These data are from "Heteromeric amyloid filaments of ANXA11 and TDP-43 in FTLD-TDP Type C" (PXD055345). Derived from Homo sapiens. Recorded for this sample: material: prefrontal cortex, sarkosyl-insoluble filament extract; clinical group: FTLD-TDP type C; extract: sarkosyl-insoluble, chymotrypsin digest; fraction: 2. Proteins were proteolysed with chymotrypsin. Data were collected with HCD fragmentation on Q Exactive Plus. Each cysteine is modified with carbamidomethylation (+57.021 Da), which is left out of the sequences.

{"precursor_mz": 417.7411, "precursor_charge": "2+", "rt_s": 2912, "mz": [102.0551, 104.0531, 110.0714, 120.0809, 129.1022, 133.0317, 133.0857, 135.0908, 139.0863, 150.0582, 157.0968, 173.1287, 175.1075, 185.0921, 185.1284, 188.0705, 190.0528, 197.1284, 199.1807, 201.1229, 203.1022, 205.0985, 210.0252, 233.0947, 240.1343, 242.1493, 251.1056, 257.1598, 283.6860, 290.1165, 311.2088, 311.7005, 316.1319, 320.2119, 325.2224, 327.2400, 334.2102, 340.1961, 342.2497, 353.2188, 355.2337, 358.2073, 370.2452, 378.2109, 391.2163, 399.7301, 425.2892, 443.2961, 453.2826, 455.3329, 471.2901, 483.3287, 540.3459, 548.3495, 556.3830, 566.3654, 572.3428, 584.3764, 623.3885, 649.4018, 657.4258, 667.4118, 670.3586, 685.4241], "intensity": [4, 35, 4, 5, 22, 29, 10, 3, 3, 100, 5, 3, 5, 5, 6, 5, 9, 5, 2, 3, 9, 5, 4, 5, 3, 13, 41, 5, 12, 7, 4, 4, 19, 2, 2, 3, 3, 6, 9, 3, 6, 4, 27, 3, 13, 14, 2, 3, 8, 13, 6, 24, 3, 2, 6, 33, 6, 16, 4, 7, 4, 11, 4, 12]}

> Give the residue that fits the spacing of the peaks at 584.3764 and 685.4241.
Gap 101.0477: threonine (T), residue mass 101.0477.

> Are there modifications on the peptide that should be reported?
Nope.

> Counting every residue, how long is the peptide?
8 residues long.

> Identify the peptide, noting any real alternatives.
KGAILTTM
Estimated confidence: 99%

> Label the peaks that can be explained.
imm. M: 104.05
y1: 150.06
internal-TT-CO: 175.11
internal-TT-H2O: 185.09
internal-AI: 185.13
internal-TT: 203.10
y2-H2O: 233.09
b3-NH3: 240.13
internal-GAI: 242.15
y2: 251.11
b3: 257.16
b6-H2O 2+: 283.69
b7-H2O 2+: 334.21
a4: 342.25
b4-NH3: 353.22
internal-GAIL: 355.23
b4: 370.25
a5: 455.33
b5: 483.33
a6: 556.38
b6-H2O: 566.37
b6: 584.38
a7: 657.43
b7-H2O: 667.41
b7: 685.42

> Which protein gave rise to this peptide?
Calcium/calmodulin-dependent protein kinase type II subunit beta (CAMK2B, Q13554), residues 301 to 308; the same sequence is also encoded elsewhere (other genes: 3).

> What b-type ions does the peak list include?
b3, b4, b5, b6 and b7.

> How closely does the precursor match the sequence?
The computed m/z is 417.7413; the error is therefore -0.5 ppm.